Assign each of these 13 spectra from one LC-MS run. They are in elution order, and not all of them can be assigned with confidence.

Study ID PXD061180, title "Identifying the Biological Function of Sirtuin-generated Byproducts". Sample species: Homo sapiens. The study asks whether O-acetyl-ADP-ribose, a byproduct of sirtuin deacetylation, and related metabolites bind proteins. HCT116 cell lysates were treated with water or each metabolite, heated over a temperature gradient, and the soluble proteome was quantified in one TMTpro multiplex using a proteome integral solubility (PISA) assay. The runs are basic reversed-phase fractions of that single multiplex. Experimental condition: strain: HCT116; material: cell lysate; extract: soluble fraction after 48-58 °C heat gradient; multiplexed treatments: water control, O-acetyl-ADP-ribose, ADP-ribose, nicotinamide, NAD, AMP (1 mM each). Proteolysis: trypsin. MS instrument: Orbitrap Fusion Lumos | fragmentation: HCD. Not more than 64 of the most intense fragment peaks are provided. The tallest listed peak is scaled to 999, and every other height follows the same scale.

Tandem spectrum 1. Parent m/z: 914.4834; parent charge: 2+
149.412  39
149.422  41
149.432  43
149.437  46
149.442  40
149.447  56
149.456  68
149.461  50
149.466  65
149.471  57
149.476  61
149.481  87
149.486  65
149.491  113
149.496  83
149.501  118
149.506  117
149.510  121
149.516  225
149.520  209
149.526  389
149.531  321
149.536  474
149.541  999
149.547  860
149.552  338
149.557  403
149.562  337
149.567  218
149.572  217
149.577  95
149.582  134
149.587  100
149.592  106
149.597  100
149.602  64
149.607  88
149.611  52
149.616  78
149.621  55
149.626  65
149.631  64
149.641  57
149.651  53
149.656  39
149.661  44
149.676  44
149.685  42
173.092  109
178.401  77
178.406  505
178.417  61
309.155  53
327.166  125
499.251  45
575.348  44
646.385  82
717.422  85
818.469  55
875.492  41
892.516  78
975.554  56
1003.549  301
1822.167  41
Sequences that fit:
- [+304.2071]-GAAAAATGQPGTAPAGTPG: 0.60
- anything else: 0.40
Identified fragments:
149.412  39 "?"
149.422  41 "?"
149.432  43 "?"
149.437  46 "?"
149.442  40 "?"
149.447  56 "?"
149.456  68 "?"
149.461  50 "?"
149.466  65 "?"
149.471  57 "?"
149.476  61 "?"
149.481  87 "?"
149.486  65 "?"
149.491  113 "?"
149.496  83 "?"
149.501  118 "?"
149.506  117 "?"
149.510  121 "?"
149.516  225 "?"
149.520  209 "?"
149.526  389 "?"
149.531  321 "?"
149.536  474 "?"
149.541  999 "?"
149.547  860 "?"
149.552  338 "?"
149.557  403 "?"
149.562  337 "?"
149.567  218 "?"
149.572  217 "?"
149.577  95 "?"
149.582  134 "?"
149.587  100 "?"
149.592  106 "?"
149.597  100 "?"
149.602  64 "?"
149.607  88 "?"
149.611  52 "?"
149.616  78 "?"
149.621  55 "?"
149.626  65 "?"
149.631  64 "?"
149.641  57 "?"
149.651  53 "?"
149.656  39 "?"
149.661  44 "?"
149.676  44 "?"
149.685  42 "?"
173.092  109 "y(2)"
178.401  77 "?"
178.406  505 "?"
178.417  61 "?"
309.155  53 "?"
327.166  125 "?"
499.251  45 "y(6)"
575.348  44 "b(4)"
646.385  82 "b(5)"
717.422  85 "b(6)"
818.469  55 "b(7)"
875.492  41 "b(8)"
892.516  78 "?"
975.554  56 "a(9)"
1003.549  301 "b(9)"
1822.167  41 "?"

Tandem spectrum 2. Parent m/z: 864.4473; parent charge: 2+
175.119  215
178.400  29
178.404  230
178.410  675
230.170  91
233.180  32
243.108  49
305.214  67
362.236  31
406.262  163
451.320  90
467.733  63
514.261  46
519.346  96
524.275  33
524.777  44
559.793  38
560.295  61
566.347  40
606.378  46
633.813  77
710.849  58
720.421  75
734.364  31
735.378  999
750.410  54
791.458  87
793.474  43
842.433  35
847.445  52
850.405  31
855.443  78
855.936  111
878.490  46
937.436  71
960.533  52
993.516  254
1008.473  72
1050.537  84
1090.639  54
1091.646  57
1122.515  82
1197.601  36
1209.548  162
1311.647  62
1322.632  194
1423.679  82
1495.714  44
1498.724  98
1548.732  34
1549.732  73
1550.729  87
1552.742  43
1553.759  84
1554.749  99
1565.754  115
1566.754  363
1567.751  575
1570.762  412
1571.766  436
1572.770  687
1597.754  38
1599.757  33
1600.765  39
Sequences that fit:
- [+304.2071]-TLSNASDGFNLER: 0.99
Elemental formula: C67[13C]7H119N19[15N]2O26; Mass error: -0.6 ppm; Matched intensity: 36%
Identified fragments:
175.119  215 "y(1)"
178.400  29 "?"
178.404  230 "?"
178.410  675 "?"
230.170  91 "?"
233.180  32 "?"
243.108  49 "?"
305.214  67 "cleaved tag"
362.236  31 "?"
406.262  163 "b(1)"
451.320  90 "?"
467.733  63 "?"
514.261  46 "y(4)-NH3"
519.346  96 "b(2)"
524.275  33 "?"
524.777  44 "?"
559.793  38 "?"
560.295  61 "?"
566.347  40 "?"
606.378  46 "b(3)"
633.813  77 "?"
710.849  58 "?"
720.421  75 "b(4)"
734.364  31 "?"
735.378  999 "y(6)"
750.410  54 "?"
791.458  87 "b(5)"
793.474  43 "?"
842.433  35 "?"
847.445  52 "?"
850.405  31 "y(7)"
855.443  78 "precursor-H2O^2"
855.936  111 "precursor-NH3^2"
878.490  46 "b(6)"
937.436  71 "y(8)"
960.533  52 "?"
993.516  254 "b(7)"
1008.473  72 "y(9)"
1050.537  84 "b(8)"
1090.639  54 "?"
1091.646  57 "?"
1122.515  82 "y(10)"
1197.601  36 "b(9)"
1209.548  162 "y(11)"
1311.647  62 "b(10)"
1322.632  194 "y(12)"
1423.679  82 "?"
1495.714  44 "?"
1498.724  98 "?"
1548.732  34 "?"
1549.732  73 "?"
1550.729  87 "?"
1552.742  43 "?"
1553.759  84 "?"
1554.749  99 "?"
1565.754  115 "?"
1566.754  363 "?"
1567.751  575 "?"
1570.762  412 "?"
1571.766  436 "?"
1572.770  687 "?"
1597.754  38 "?"
1599.757  33 "?"
1600.765  39 "?"

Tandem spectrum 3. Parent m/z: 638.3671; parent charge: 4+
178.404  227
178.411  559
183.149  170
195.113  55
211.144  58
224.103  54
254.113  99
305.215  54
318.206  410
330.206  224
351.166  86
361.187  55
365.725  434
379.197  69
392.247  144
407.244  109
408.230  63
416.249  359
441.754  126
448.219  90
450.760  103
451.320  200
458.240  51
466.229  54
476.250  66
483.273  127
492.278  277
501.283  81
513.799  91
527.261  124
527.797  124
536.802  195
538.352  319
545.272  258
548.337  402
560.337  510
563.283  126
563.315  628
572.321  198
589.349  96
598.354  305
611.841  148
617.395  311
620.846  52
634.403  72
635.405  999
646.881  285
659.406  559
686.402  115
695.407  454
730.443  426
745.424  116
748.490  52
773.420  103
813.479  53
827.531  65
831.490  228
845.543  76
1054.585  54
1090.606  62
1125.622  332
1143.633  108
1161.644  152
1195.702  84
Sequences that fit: no confident match

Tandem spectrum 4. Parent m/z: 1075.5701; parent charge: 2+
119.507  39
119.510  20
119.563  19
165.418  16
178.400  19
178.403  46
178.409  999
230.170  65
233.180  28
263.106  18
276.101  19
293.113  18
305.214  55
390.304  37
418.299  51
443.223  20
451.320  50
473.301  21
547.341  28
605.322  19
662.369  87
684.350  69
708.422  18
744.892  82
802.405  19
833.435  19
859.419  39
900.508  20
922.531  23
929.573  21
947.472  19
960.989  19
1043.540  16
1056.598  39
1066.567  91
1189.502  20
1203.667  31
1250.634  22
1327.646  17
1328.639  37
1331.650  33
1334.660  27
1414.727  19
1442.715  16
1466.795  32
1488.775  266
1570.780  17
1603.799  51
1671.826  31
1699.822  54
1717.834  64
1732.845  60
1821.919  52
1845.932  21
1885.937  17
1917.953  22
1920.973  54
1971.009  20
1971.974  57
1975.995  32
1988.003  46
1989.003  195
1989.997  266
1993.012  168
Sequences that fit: unknown

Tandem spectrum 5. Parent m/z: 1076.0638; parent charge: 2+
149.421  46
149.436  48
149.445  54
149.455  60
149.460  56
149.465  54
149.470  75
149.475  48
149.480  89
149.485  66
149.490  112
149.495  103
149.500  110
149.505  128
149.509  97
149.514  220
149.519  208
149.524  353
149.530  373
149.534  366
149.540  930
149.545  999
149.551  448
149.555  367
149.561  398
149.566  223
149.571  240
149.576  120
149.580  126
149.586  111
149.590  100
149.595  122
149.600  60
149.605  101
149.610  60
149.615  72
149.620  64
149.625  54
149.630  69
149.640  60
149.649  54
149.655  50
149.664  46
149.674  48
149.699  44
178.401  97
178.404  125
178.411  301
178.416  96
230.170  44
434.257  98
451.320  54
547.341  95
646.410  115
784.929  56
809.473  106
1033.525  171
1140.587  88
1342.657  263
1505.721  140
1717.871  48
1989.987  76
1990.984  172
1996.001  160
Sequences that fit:
- [+304.2071]-ELVYPPDYNPEGK[+304.2071] with a sodium ion in place of a proton (+21.982 Da); the site is not settled: 0.40
- anything else: 0.60
Identified fragments:
149.421  46 "?"
149.436  48 "?"
149.445  54 "?"
149.455  60 "?"
149.460  56 "?"
149.465  54 "?"
149.470  75 "?"
149.475  48 "?"
149.480  89 "?"
149.485  66 "?"
149.490  112 "?"
149.495  103 "?"
149.500  110 "?"
149.505  128 "?"
149.509  97 "?"
149.514  220 "?"
149.519  208 "?"
149.524  353 "?"
149.530  373 "?"
149.534  366 "?"
149.540  930 "?"
149.545  999 "?"
149.551  448 "?"
149.555  367 "?"
149.561  398 "?"
149.566  223 "?"
149.571  240 "?"
149.576  120 "?"
149.580  126 "?"
149.586  111 "?"
149.590  100 "?"
149.595  122 "?"
149.600  60 "?"
149.605  101 "?"
149.610  60 "?"
149.615  72 "?"
149.620  64 "?"
149.625  54 "?"
149.630  69 "?"
149.640  60 "?"
149.649  54 "?"
149.655  50 "?"
149.664  46 "?"
149.674  48 "?"
149.699  44 "?"
178.401  97 "?"
178.404  125 "?"
178.411  301 "?"
178.416  96 "?"
230.170  44 "?"
434.257  98 "b(1)"
451.320  54 "y(1)"
547.341  95 "b(2)"
646.410  115 "b(3)"
784.929  56 "?"
809.473  106 "b(4)"
1033.525  171 "?"
1140.587  88 "b(7)"
1342.657  263 "y(9)"
1505.721  140 "y(10)"
1717.871  48 "y(12)"
1989.987  76 "?"
1990.984  172 "?"
1996.001  160 "?"

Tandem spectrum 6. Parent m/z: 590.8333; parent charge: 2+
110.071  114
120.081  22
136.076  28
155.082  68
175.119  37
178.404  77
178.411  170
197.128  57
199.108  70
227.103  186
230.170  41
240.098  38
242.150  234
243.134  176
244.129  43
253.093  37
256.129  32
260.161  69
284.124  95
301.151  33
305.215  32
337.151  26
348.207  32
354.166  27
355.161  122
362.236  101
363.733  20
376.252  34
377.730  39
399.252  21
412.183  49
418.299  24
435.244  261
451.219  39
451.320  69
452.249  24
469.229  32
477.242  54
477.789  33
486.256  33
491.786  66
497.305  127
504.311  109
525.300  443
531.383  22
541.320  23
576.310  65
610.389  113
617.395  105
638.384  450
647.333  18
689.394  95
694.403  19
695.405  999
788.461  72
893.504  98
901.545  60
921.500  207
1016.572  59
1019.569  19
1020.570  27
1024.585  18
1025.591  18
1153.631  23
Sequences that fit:
- [+304.2071]-GYLGPEQL: 0.90
Elemental formula: C48[13C]7H86N10[15N]2O16; Mass error: +5.1 ppm; Matched intensity: 63%
Identified fragments:
110.071  114 "?"
120.081  22 "?"
136.076  28 "imm Y"
155.082  68 "GP internal"
175.119  37 "?"
178.404  77 "?"
178.411  170 "?"
197.128  57 "?"
199.108  70 "PE-CO internal"
227.103  186 "PE internal"
230.170  41 "?"
240.098  38 "?"
242.150  234 "y(2)-H2O"
243.134  176 "y(2)-NH3"
244.129  43 "?"
253.093  37 "?"
256.129  32 "?"
260.161  69 "y(2)"
284.124  95 "GPE internal"
301.151  33 "?"
305.215  32 "cleaved tag"
337.151  26 "PEQ-H2O internal"
348.207  32 "?"
354.166  27 "?"
355.161  122 "PEQ internal"
362.236  101 "b(1)"
363.733  20 "?"
376.252  34 "?"
377.730  39 "?"
399.252  21 "?"
412.183  49 "GPEQ internal"
418.299  24 "?"
435.244  261 "?"
451.219  39 "?"
451.320  69 "?"
452.249  24 "?"
469.229  32 "y(4)-NH3"
477.242  54 "?"
477.789  33 "?"
486.256  33 "y(4)"
491.786  66 "?"
497.305  127 "a(2)"
504.311  109 "?"
525.300  443 "b(2)"
531.383  22 "?"
541.320  23 "?"
576.310  65 "?"
610.389  113 "a(3)"
617.395  105 "?"
638.384  450 "b(3)"
647.333  18 "?"
689.394  95 "?"
694.403  19 "?"
695.405  999 "b(4)"
788.461  72 "?"
893.504  98 "a(6)"
901.545  60 "?"
921.500  207 "b(6)"
1016.572  59 "?"
1019.569  19 "?"
1020.570  27 "?"
1024.585  18 "?"
1025.591  18 "?"
1153.631  23 "?"

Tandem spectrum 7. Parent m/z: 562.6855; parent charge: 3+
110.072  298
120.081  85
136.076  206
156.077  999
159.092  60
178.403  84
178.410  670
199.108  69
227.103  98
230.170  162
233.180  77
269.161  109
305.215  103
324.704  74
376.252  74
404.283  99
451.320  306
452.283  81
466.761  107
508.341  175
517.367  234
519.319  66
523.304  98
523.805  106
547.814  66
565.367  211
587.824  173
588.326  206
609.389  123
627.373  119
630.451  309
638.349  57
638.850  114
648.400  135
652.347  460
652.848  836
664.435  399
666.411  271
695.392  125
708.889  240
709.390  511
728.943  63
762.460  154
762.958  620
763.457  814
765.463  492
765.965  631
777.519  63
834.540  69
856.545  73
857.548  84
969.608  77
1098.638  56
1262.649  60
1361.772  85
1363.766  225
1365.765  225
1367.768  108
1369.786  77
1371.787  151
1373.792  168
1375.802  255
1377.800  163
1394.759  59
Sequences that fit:
- [+304.2071]-FLVIGNAGTGK[+304.2071] selected as M+1: 0.90
Elemental formula: C65[13C]14H131N15[15N]4O20; Matched intensity: 15%
Identified fragments:
110.072  298 "?"
120.081  85 "imm F"
136.076  206 "?"
156.077  999 "?"
159.092  60 "?"
178.403  84 "?"
178.410  670 "?"
199.108  69 "?"
227.103  98 "?"
230.170  162 "?"
233.180  77 "?"
269.161  109 "?"
305.215  103 "cleaved tag"
324.704  74 "y(4)-H2O^2"
376.252  74 "?"
404.283  99 "?"
451.320  306 "y(1)"
452.283  81 "b(1)"
466.761  107 "?"
508.341  175 "y(2)"
517.367  234 "?"
519.319  66 "?"
523.304  98 "?"
523.805  106 "?"
547.814  66 "?"
565.367  211 "b(2)"
587.824  173 "?"
588.326  206 "?"
609.389  123 "y(3)"
627.373  119 "?"
630.451  309 "?"
638.349  57 "?"
638.850  114 "?"
648.400  135 "y(4)-H2O"
652.347  460 "?"
652.848  836 "?"
664.435  399 "b(3)"
666.411  271 "y(4)"
695.392  125 "?"
708.889  240 "?"
709.390  511 "?"
728.943  63 "?"
762.460  154 "?"
762.958  620 "?"
763.457  814 "?"
765.463  492 "?"
765.965  631 "?"
777.519  63 "b(4)"
834.540  69 "b(5)"
856.545  73 "?"
857.548  84 "?"
969.608  77 "?"
1098.638  56 "?"
1262.649  60 "?"
1361.772  85 "?"
1363.766  225 "?"
1365.765  225 "?"
1367.768  108 "?"
1369.786  77 "?"
1371.787  151 "?"
1373.792  168 "?"
1375.802  255 "?"
1377.800  163 "?"
1394.759  59 "?"

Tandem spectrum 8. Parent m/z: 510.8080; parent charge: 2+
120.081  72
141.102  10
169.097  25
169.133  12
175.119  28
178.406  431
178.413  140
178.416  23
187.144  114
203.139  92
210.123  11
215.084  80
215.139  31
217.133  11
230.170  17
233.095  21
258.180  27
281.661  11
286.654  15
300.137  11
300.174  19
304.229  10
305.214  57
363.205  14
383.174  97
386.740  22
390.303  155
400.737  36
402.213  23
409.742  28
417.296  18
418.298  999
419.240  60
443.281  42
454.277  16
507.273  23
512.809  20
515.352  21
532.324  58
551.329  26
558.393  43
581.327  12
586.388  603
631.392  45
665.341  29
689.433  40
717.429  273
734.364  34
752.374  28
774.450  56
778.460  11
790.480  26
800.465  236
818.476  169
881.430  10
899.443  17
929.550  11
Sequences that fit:
- [+304.2071]-IPAMTIA: 0.90
Elemental formula: C40[13C]7H82N8[15N]2O12S; Mass error: +0.4 ppm; Matched intensity: 66%
Identified fragments:
120.081  72 "?"
141.102  10 "PA-CO internal"
169.097  25 "PA internal"
169.133  12 "?"
175.119  28 "?"
178.406  431 "?"
178.413  140 "?"
178.416  23 "?"
187.144  114 "TI-CO internal"
203.139  92 "y(2)"
210.123  11 "?"
215.084  80 "MT-H2O internal"
215.139  31 "TI internal"
217.133  11 "?"
230.170  17 "?"
233.095  21 "MT internal"
258.180  27 "?"
281.661  11 "?"
286.654  15 "?"
300.137  11 "PAM internal"
300.174  19 "?"
304.229  10 "?"
305.214  57 "cleaved tag"
363.205  14 "?"
383.174  97 "?"
386.740  22 "?"
390.303  155 "a(1)"
400.737  36 "?"
402.213  23 "?"
409.742  28 "?"
417.296  18 "?"
418.298  999 "b(1)"
419.240  60 "?"
443.281  42 "?"
454.277  16 "?"
507.273  23 "?"
512.809  20 "?"
515.352  21 "b(2)"
532.324  58 "?"
551.329  26 "?"
558.393  43 "a(3)"
581.327  12 "?"
586.388  603 "b(3)"
631.392  45 "?"
665.341  29 "?"
689.433  40 "a(4)"
717.429  273 "b(4)"
734.364  34 "?"
752.374  28 "?"
774.450  56 "?"
778.460  11 "?"
790.480  26 "a(5)"
800.465  236 "b(5)-H2O"
818.476  169 "b(5)"
881.430  10 "?"
899.443  17 "?"
929.550  11 "?"

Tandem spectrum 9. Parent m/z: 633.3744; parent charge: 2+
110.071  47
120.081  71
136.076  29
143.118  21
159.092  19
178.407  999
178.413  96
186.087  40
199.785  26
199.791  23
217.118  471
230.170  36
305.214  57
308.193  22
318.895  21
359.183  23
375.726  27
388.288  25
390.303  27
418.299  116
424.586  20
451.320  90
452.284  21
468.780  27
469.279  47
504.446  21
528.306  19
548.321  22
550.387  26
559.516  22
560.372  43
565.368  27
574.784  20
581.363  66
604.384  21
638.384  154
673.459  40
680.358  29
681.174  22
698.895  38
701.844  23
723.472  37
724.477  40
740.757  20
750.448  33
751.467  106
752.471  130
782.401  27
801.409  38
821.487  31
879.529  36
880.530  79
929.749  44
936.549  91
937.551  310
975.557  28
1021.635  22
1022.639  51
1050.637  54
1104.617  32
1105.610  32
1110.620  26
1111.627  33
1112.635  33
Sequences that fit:
- [+304.2071]-LYGIQGIPT: 0.99
Elemental formula: C53[13C]7H97N11[15N]2O16; Mass error: -0.7 ppm; Matched intensity: 27%
Identified fragments:
110.071  47 "?"
120.081  71 "?"
136.076  29 "imm Y"
143.118  21 "?"
159.092  19 "?"
178.407  999 "?"
178.413  96 "?"
186.087  40 "?"
199.785  26 "?"
199.791  23 "?"
217.118  471 "y(2)"
230.170  36 "?"
305.214  57 "cleaved tag"
308.193  22 "?"
318.895  21 "?"
359.183  23 "?"
375.726  27 "?"
388.288  25 "?"
390.303  27 "a(1)"
418.299  116 "b(1)"
424.586  20 "?"
451.320  90 "?"
452.284  21 "?"
468.780  27 "?"
469.279  47 "?"
504.446  21 "?"
528.306  19 "?"
548.321  22 "?"
550.387  26 "?"
559.516  22 "?"
560.372  43 "?"
565.368  27 "?"
574.784  20 "?"
581.363  66 "b(2)"
604.384  21 "?"
638.384  154 "b(3)"
673.459  40 "?"
680.358  29 "?"
681.174  22 "?"
698.895  38 "?"
701.844  23 "?"
723.472  37 "a(4)"
724.477  40 "?"
740.757  20 "?"
750.448  33 "?"
751.467  106 "b(4)"
752.471  130 "?"
782.401  27 "?"
801.409  38 "?"
821.487  31 "?"
879.529  36 "b(5)"
880.530  79 "?"
929.749  44 "?"
936.549  91 "b(6)"
937.551  310 "?"
975.557  28 "?"
1021.635  22 "?"
1022.639  51 "?"
1050.637  54 "?"
1104.617  32 "?"
1105.610  32 "?"
1110.620  26 "?"
1111.627  33 "?"
1112.635  33 "?"

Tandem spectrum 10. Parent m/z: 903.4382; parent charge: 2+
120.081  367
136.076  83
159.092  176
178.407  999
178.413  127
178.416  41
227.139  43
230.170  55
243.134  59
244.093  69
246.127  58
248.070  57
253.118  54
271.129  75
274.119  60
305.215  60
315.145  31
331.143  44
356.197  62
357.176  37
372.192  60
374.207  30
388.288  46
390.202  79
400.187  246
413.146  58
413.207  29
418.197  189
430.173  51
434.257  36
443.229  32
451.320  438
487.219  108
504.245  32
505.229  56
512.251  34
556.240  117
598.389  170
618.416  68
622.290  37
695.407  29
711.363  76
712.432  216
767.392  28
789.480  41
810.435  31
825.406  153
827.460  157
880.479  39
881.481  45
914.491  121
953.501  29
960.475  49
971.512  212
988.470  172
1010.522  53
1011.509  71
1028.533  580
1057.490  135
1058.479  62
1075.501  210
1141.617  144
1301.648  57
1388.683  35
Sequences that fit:
- [+304.2071]-EYNNYSWQDLVA: 0.70
- anything else: 0.30
Identified fragments:
120.081  367 "?"
136.076  83 "imm Y"
159.092  176 "imm W"
178.407  999 "?"
178.413  127 "?"
178.416  41 "?"
227.139  43 "?"
230.170  55 "?"
243.134  59 "?"
244.093  69 "?"
246.127  58 "?"
248.070  57 "?"
253.118  54 "?"
271.129  75 "?"
274.119  60 "?"
305.215  60 "cleaved tag"
315.145  31 "?"
331.143  44 "?"
356.197  62 "?"
357.176  37 "?"
372.192  60 "?"
374.207  30 "?"
388.288  46 "?"
390.202  79 "?"
400.187  246 "?"
413.146  58 "?"
413.207  29 "?"
418.197  189 "?"
430.173  51 "?"
434.257  36 "b(1)"
443.229  32 "?"
451.320  438 "?"
487.219  108 "?"
504.245  32 "?"
505.229  56 "?"
512.251  34 "?"
556.240  117 "?"
598.389  170 "?"
618.416  68 "?"
622.290  37 "?"
695.407  29 "?"
711.363  76 "b(3)"
712.432  216 "?"
767.392  28 "?"
789.480  41 "?"
810.435  31 "?"
825.406  153 "b(4)"
827.460  157 "?"
880.479  39 "?"
881.481  45 "?"
914.491  121 "?"
953.501  29 "?"
960.475  49 "a(5)"
971.512  212 "?"
988.470  172 "b(5)"
1010.522  53 "?"
1011.509  71 "?"
1028.533  580 "?"
1057.490  135 "b(6)-H2O"
1058.479  62 "b(6)-NH3"
1075.501  210 "b(6)"
1141.617  144 "?"
1301.648  57 "?"
1388.683  35 "?"

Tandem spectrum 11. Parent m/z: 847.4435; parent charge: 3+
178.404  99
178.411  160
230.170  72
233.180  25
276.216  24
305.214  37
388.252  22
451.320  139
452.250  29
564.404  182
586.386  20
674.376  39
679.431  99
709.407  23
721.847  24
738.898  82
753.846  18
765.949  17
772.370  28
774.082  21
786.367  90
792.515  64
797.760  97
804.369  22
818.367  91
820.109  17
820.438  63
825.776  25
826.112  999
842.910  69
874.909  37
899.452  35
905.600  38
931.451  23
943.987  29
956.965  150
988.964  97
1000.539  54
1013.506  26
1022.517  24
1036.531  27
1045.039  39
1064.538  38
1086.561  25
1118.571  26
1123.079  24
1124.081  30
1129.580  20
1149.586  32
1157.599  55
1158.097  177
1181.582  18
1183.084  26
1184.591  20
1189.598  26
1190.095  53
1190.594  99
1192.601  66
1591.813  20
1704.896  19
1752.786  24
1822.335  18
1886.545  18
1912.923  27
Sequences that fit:
- [+304.2071]-M[+15.9949]QQQLDEYQELLDIK[+304.2071] with a sodium ion in place of a proton (+21.982 Da); the site is not settled: 0.90
Identified fragments:
178.404  99 "?"
178.411  160 "?"
230.170  72 "?"
233.180  25 "?"
276.216  24 "?"
305.214  37 "cleaved tag"
388.252  22 "y(4)-NH3^2"
451.320  139 "y(1)"
452.250  29 "b(1)"
564.404  182 "y(2)"
586.386  20 "?"
674.376  39 "?"
679.431  99 "y(3)"
709.407  23 "?"
721.847  24 "?"
738.898  82 "y(9)^2"
753.846  18 "?"
765.949  17 "?"
772.370  28 "?"
774.082  21 "?"
786.367  90 "?"
792.515  64 "y(4)"
797.760  97 "?"
804.369  22 "?"
818.367  91 "?"
820.109  17 "?"
820.438  63 "?"
825.776  25 "?"
826.112  999 "precursor-CH4SO^3"
842.910  69 "?"
874.909  37 "?"
899.452  35 "?"
905.600  38 "y(5)"
931.451  23 "?"
943.987  29 "?"
956.965  150 "?"
988.964  97 "?"
1000.539  54 "b(6)-CH4SO"
1013.506  26 "?"
1022.517  24 "?"
1036.531  27 "y(14)-NH3^2"
1045.039  39 "y(14)^2"
1064.538  38 "b(6)"
1086.561  25 "?"
1118.571  26 "?"
1123.079  24 "?"
1124.081  30 "?"
1129.580  20 "?"
1149.586  32 "?"
1157.599  55 "?"
1158.097  177 "?"
1181.582  18 "?"
1183.084  26 "?"
1184.591  20 "?"
1189.598  26 "?"
1190.095  53 "?"
1190.594  99 "?"
1192.601  66 "?"
1591.813  20 "y(10)"
1704.896  19 "y(11)"
1752.786  24 "?"
1822.335  18 "?"
1886.545  18 "?"
1912.923  27 "b(13)-CH4SO"

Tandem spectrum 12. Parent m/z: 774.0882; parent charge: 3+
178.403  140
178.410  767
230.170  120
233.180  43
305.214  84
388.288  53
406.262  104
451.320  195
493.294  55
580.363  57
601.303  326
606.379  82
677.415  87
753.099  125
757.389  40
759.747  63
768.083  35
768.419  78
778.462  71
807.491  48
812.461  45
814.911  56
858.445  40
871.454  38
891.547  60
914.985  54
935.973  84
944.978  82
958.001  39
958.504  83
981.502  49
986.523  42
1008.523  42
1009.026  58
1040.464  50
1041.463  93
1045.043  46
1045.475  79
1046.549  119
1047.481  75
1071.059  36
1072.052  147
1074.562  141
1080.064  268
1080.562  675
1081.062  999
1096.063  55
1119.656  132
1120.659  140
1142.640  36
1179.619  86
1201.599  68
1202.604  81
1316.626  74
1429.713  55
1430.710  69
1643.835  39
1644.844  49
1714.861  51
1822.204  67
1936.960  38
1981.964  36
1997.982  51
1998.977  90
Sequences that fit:
- [+304.2071]-TSLATILDGGEENLEK[+304.2071] plus a sodium ion in place of a proton (+21.982 Da), site not determined: 0.90
Identified fragments:
178.403  140 "?"
178.410  767 "?"
230.170  120 "?"
233.180  43 "?"
305.214  84 "cleaved tag"
388.288  53 "?"
406.262  104 "b(1)"
451.320  195 "y(1)"
493.294  55 "b(2)"
580.363  57 "y(2)"
601.303  326 "y(8)^2"
606.379  82 "b(3)"
677.415  87 "b(4)"
753.099  125 "?"
757.389  40 "?"
759.747  63 "?"
768.083  35 "precursor-H2O^3"
768.419  78 "precursor-NH3^3"
778.462  71 "b(5)"
807.491  48 "y(4)"
812.461  45 "?"
814.911  56 "?"
858.445  40 "?"
871.454  38 "?"
891.547  60 "b(6)"
914.985  54 "?"
935.973  84 "?"
944.978  82 "?"
958.001  39 "y(15)^2"
958.504  83 "y(15)^2 isotope"
981.502  49 "?"
986.523  42 "?"
1008.523  42 "?"
1009.026  58 "?"
1040.464  50 "?"
1041.463  93 "?"
1045.043  46 "?"
1045.475  79 "?"
1046.549  119 "?"
1047.481  75 "?"
1071.059  36 "?"
1072.052  147 "?"
1074.562  141 "?"
1080.064  268 "?"
1080.562  675 "?"
1081.062  999 "?"
1096.063  55 "?"
1119.656  132 "b(8)"
1120.659  140 "b(8) isotope"
1142.640  36 "?"
1179.619  86 "?"
1201.599  68 "y(8)"
1202.604  81 "y(8) isotope"
1316.626  74 "y(9)"
1429.713  55 "y(10)"
1430.710  69 "y(10) isotope"
1643.835  39 "y(12)"
1644.844  49 "y(12) isotope"
1714.861  51 "?"
1822.204  67 "?"
1936.960  38 "?"
1981.964  36 "?"
1997.982  51 "?"
1998.977  90 "?"

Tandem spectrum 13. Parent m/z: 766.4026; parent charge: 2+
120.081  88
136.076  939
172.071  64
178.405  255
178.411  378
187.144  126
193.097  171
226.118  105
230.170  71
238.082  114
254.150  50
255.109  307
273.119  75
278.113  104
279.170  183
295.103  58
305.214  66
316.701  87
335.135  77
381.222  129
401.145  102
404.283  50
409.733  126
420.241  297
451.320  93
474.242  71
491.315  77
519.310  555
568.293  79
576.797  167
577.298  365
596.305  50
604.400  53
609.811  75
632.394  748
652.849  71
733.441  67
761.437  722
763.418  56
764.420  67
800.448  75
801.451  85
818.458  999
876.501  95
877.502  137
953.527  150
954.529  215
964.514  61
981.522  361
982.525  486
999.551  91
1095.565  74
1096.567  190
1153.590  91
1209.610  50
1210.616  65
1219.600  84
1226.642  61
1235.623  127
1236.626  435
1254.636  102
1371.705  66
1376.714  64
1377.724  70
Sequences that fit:
- [+304.2071]-DVLEGYNGTIF: 0.99
Elemental formula: C64[13C]7H107N13[15N]2O22; Mass error: +1.0 ppm; Matched intensity: 54%
Identified fragments:
120.081  88 "imm F"
136.076  939 "imm Y"
172.071  64 "NG internal"
178.405  255 "?"
178.411  378 "?"
187.144  126 "?"
193.097  171 "?"
226.118  105 "?"
230.170  71 "?"
238.082  114 "?"
254.150  50 "?"
255.109  307 "NGT-H2O internal"
273.119  75 "NGT internal"
278.113  104 "YN internal"
279.170  183 "y(2)"
295.103  58 "?"
305.214  66 "cleaved tag"
316.701  87 "?"
335.135  77 "GYN internal"
381.222  129 "?"
401.145  102 "?"
404.283  50 "?"
409.733  126 "?"
420.241  297 "b(1)"
451.320  93 "?"
474.242  71 "?"
491.315  77 "a(2)"
519.310  555 "b(2)"
568.293  79 "?"
576.797  167 "?"
577.298  365 "?"
596.305  50 "?"
604.400  53 "a(3)"
609.811  75 "?"
632.394  748 "b(3)"
652.849  71 "?"
733.441  67 "a(4)"
761.437  722 "b(4)"
763.418  56 "?"
764.420  67 "?"
800.448  75 "b(5)-H2O"
801.451  85 "?"
818.458  999 "b(5)"
876.501  95 "?"
877.502  137 "?"
953.527  150 "a(6)"
954.529  215 "?"
964.514  61 "?"
981.522  361 "b(6)"
982.525  486 "?"
999.551  91 "?"
1095.565  74 "b(7)"
1096.567  190 "?"
1153.590  91 "?"
1209.610  50 "?"
1210.616  65 "?"
1219.600  84 "?"
1226.642  61 "?"
1235.623  127 "b(9)-H2O"
1236.626  435 "?"
1254.636  102 "?"
1371.705  66 "?"
1376.714  64 "?"
1377.724  70 "?"